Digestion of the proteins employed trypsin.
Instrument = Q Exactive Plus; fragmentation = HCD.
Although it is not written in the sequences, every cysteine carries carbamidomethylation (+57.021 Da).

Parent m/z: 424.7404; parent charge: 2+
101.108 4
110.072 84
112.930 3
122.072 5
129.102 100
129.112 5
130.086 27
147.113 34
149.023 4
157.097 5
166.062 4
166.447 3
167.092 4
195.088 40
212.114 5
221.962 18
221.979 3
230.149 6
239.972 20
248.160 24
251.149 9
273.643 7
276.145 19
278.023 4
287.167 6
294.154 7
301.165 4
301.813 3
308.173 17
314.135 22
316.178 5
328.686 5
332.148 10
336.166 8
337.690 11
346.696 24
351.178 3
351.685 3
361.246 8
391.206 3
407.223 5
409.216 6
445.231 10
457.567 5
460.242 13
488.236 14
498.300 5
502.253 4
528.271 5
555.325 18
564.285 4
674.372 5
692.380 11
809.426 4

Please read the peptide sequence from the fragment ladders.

At charge 2+, a precursor m/z of 424.7404 gives a neutral mass of 847.466 Da.

y fragments, read from the C-terminus, starting with one water and one proton (19.018):
y1 147.113: +128.095 = K
y2 248.160: +101.047 = T
y3 361.246: +113.086 = L/I
y4 498.300: +137.054 = H
y5 555.325: +57.025 = G
y6 692.380: +137.055 = H
Final y -> MH+: 156.09 = a mass that would fit R, or G + V

b series from the N-terminal end, starting value H+ (1.007):
b(n) 157.097: +156.090 = a mass that would fit R, or G + V
b(n) 294.154: +137.057 = H
b(n) 351.178: +57.024 = G
b(n) 488.236: +137.058 = H
From the last b ion to the whole peptide (MH+ - H2O): 342.23 = a gap of unknown composition

These steps get as far as <gap 156.090>HGHLTK, leaving the gaps open. Leu and Ile weigh the same, so both are written L.

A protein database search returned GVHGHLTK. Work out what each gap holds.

The gap of 156.090 is GV, calculated 156.090.
Calculated mass 847.466 Da; observed 847.466 Da.

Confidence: very high
Peak labels: 147.113 -> y1; 248.160 -> y2; 361.246 -> y3; 498.300 -> y4; 555.325 -> y5; 692.380 -> y6; 346.696 -> y6++; 157.097 -> b2; 294.154 -> b3; 351.178 -> b4; 488.236 -> b5; 301.165 -> b6++; 351.685 -> b7++; 130.086 -> y1-NH3; 230.149 -> y2-H2O; 674.372 -> y6-H2O; 337.690 -> y6-H2O++; 276.145 -> b3-H2O; 129.102 -> a2; 460.242 -> a5; 167.092 -> internal HG-CO; 195.088 -> internal HG; 251.149 -> internal HL; 308.173 -> internal GHL; 332.148 -> internal HGH; 409.216 -> internal GHLT; 445.231 -> internal HGHL; 101.108 -> imm(K); 110.072 -> imm(H)